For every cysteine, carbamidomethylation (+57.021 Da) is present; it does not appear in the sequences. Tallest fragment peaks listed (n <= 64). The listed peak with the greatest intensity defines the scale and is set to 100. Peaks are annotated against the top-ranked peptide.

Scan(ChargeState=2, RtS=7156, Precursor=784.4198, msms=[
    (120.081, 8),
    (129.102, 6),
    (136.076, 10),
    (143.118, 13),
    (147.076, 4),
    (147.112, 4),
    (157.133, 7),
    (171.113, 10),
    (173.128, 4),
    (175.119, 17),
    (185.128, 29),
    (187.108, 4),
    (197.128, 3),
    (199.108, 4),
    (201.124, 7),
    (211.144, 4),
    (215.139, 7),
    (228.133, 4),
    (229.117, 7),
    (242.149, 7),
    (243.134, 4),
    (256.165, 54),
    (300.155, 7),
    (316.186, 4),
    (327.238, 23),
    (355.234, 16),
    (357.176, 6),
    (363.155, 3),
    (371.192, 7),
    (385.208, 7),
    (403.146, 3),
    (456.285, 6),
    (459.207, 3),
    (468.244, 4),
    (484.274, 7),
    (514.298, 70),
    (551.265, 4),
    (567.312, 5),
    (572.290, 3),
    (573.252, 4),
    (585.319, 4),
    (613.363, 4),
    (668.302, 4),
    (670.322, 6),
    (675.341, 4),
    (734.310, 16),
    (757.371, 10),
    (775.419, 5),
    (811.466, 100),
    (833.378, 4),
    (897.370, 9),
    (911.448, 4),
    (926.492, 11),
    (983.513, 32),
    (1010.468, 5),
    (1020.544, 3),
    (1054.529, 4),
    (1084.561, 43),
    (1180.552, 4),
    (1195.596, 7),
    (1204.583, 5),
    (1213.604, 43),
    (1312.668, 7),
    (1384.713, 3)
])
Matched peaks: 143.12 is internal-AV-CO | 157.13 is a2 | 171.11 is internal-AV | 173.13 is internal-TV-CO | 175.12 is y1 | 185.13 is b2 | 197.13 is internal-VP | 199.11 is internal-PT | 201.12 is internal-TV | 211.14 is internal-PL | 215.14 is internal-LE-CO | 229.12 is internal-VE | 242.15 is internal-AAV | 243.13 is internal-LE | 256.17 is b3 | 300.16 is internal-AVE | 327.24 is a4 | 355.23 is b4 | 371.19 is internal-AAVE | 403.15 is internal-ETGD | 484.27 is b5 | 514.30 is y4 | 567.31 is b6-H2O | 585.32 is b6 | 613.36 is y5 | 757.37 is b8 | 775.42 is precursor-H2O++ | 811.47 is y7 | 926.49 is y8 | 983.51 is y9 | 1084.56 is y10 | 1195.60 is y11-H2O | 1213.60 is y11 | 1312.67 is y12
Hits:
1) LAAVETGDPTVPLER, probability 99%
PTMs: none | Molecular formula: C68H114N18O24 | Monoisotopic mass: 1566.8253 Da | Error: -0.2 ppm | Backbone bonds with an ion: 10 of 14 | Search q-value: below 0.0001 | Residues the ladder does not order: L1-A2, P9-T10, P12-E14

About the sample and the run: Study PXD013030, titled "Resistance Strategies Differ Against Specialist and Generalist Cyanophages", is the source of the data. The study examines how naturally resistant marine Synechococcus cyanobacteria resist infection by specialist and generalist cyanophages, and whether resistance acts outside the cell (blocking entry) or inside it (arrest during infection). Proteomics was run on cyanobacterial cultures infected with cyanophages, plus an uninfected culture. Conditions of this sample: organism: Synechococcus; treatment: cyanophage infection. enzyme=trypsin. The instrument in this experiment was Q Exactive; ions were fragmented by HCD.